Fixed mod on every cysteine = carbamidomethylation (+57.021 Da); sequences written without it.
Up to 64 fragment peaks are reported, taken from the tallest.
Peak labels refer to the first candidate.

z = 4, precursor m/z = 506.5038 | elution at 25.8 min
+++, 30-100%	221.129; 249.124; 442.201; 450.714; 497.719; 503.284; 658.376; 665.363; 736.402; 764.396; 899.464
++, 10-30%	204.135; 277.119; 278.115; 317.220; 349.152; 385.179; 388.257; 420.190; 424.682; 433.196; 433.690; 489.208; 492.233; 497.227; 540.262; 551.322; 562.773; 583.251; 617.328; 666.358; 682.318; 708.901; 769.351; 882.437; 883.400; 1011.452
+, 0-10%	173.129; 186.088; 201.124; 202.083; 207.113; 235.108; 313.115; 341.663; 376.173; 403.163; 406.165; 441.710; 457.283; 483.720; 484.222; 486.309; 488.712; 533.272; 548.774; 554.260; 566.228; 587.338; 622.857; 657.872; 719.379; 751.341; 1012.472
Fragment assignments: y8 = 899.464, y7 = 736.402, b8++ = 442.201, b9-NH3++ = 497.719, y6 = 665.363, int YAN = 349.152, y2 = 204.135, y3 = 317.220, b10++ = 562.773, y4 = 388.257, b8 = 883.400, b8-NH3++ = 433.690, b6 = 682.318, b5 = 583.251, int ANYA = 420.190, y5 = 551.322, b9 = 1011.452, b7 = 769.351, b8-H2O++ = 433.196, b7++ = 385.179, b9-H2O++ = 497.227, y8-NH3 = 882.437, int NY = 278.115, b6++ = 341.663, b10-NH3++ = 554.260, b7-H2O = 751.341, int SN = 202.083, b7-H2O++ = 376.173, int YA-CO = 207.113, int YA = 235.108, y7-NH3 = 719.379, int AN = 186.088, b5-NH3 = 566.228
Sequence: KDHSDVSNQLYANYAIGK
Assignment confidence: very strong
Close rivals: none found
Modifications: none; Calculated monoisotopic mass: 2021.9807 Da; Explained intensity: 52%; Bonds covered: 12 of 17; Observed mass: 2021.986 Da

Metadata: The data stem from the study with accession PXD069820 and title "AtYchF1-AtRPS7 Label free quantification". The sample was obtained from Arabidopsis thaliana. Label-free proteomics of Arabidopsis seedlings overexpressing AtYchF1 or AtRPS7 in their respective knockdown mutant backgrounds. Lines expressing interaction-deficient mutant forms are included to assess the functional significance of the YchF1–RPS7 interaction, with Columbia wild type as a control. Experimental condition: material: whole seedlings; time: 11 days old. The digest was prepared with trypsin. The peptide ions were fragmented by HCD; the mass spectrometer was Orbitrap Fusion Lumos.